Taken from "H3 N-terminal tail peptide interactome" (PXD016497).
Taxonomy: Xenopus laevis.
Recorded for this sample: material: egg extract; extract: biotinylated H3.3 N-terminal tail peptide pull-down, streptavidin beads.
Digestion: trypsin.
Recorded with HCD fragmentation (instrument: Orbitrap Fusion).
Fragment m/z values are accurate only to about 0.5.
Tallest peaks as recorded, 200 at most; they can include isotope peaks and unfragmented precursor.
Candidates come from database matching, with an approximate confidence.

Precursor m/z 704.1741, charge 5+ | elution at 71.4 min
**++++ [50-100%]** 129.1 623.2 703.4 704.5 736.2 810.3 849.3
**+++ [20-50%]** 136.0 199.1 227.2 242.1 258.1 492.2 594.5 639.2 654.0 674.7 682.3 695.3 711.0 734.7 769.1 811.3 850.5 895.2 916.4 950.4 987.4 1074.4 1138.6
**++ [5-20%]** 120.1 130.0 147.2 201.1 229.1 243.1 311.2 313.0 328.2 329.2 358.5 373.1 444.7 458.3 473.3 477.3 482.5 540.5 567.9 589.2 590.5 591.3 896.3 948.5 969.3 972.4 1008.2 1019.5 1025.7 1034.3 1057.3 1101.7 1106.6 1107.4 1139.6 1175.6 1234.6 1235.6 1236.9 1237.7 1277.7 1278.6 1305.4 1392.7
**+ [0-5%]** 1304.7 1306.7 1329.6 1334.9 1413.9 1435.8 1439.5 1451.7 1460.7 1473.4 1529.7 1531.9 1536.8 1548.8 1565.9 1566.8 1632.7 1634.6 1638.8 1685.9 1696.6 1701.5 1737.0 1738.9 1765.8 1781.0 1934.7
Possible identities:
#1 LKPAFIKPHGSVTAANSSFLTDGASAVLIMSEEK (prob. 0.90)
Elemental formula: C157H254N40O49S
Calculated mass: 3515.8334 Da
Error: +0.2 ppm
Explained intensity: 30%
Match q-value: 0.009
Protein match: Trifunctional enzyme subunit beta, mitochondrial (XELAEV_18028316mg, A0A974HKZ7)
Protein positions: 288-321
Measured neutral mass: 3515.834 Da
Interpreted peaks:
120.1: Imm-F
129.1: y1-18
147.2: y1
242.1: b2
258.1: y2-18
311.2: a3
492.2: y4
589.2: y11^2 or b11^2
623.2: y5
736.2: y6
849.3: y7
948.5: y8
987.4: y29^3
1019.5: y9
1034.3: b20^2
1106.6: y10
1234.6: y12
1235.6: y12+i
1334.9: b27^2